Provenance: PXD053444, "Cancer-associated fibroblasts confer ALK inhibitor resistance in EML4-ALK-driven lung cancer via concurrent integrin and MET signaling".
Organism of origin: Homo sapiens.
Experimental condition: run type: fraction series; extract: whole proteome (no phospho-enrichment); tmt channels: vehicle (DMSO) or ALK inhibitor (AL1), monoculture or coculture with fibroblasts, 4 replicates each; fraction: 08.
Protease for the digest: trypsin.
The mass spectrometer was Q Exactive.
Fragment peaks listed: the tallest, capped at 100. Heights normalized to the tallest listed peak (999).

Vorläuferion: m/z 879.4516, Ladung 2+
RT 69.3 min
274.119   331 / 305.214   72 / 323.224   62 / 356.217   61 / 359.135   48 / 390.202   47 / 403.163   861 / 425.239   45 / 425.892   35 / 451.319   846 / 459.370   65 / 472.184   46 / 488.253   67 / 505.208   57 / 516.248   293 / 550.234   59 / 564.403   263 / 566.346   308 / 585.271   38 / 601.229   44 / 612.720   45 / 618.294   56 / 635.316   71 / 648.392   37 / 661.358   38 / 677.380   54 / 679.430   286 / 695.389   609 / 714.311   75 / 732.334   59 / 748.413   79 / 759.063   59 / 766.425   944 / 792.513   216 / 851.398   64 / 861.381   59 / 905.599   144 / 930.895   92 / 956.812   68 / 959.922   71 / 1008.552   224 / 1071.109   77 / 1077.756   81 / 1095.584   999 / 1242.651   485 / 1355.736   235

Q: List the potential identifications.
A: C[Carbamidomethyl]LELFSELAEDK[TMTpro]
Reliability: 0.99

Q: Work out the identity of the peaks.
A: 451.32: y(1) | 566.35: y(2) | 695.39: y(3) | 766.43: y(4) | 1008.55: y(6) | 1095.58: y(7) | 1242.65: y(8) | 1355.74: y(9) | 274.12: b(2) | 403.16: b(3) | 516.25: b(4) | 677.38: y(3)-H2O | 748.41: y(4)-H2O | 732.33: b(6)-H2O | 861.38: b(7)-H2O | 488.25: a(4) | 356.22: internal LEL | 390.20: internal ELF | 305.21: cleaved tag

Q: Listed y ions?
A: y1, y2, y3, y4, y6, y7, y8 and y9.

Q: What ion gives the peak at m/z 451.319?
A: The identity of the m/z 451.319 peak is y(1): the last residue (K), charge 1+.

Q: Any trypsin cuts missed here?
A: Zero missed sites.